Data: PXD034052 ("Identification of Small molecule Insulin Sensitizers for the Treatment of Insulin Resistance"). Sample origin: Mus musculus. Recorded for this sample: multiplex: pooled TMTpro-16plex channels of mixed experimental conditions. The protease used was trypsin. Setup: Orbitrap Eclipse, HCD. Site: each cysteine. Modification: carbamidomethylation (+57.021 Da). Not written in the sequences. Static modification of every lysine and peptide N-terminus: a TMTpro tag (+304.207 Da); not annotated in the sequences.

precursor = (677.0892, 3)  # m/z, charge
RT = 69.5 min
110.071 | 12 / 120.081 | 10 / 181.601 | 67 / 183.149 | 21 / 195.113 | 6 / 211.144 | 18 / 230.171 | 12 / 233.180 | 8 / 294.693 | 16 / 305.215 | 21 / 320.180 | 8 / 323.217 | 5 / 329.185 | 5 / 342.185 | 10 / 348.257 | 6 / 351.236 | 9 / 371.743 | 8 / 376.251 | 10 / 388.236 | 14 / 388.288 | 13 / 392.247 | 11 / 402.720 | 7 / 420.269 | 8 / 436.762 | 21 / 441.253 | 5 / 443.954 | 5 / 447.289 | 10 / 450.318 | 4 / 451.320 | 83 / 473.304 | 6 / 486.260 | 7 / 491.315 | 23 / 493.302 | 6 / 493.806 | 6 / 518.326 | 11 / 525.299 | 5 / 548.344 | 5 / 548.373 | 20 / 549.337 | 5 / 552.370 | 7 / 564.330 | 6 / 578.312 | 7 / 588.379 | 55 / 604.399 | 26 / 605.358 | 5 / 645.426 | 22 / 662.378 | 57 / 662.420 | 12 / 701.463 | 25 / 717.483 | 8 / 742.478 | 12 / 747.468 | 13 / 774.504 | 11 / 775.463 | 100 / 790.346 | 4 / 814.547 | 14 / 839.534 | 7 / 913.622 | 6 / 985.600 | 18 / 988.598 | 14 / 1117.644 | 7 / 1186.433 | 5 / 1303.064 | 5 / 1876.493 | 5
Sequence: AAASGLPLMVIIHK
How sure: very strong
Modifications: only the fixed ones | Molecular formula: C81[13C]14H163N19[15N]4O22S | Error: +2.1 ppm | Intensity explained: 54% | Bonds covered: 12 of 13 | Peptide ends: one end was not made by the enzyme | Order not shown by the fragments: P7-L8
Ions assigned:
451.320	y(1)
588.379	y(2)
294.693	y(2)^2+
701.463	y(3)
351.236	y(3)^2+
814.547	y(4)
913.622	y(5)
376.251	b(1)
447.289	b(2)
518.326	b(3)
605.358	b(4)
662.378	b(5)
775.463	b(6)
985.600	b(8)
747.468	y(11)-H2O^2+
348.257	a(1)
183.149	internal LP-CO
211.144	internal LP
329.185	internal ASGL
342.185	internal PLM
441.253	internal PLMV
110.071	immonium H
305.215	cleaved tag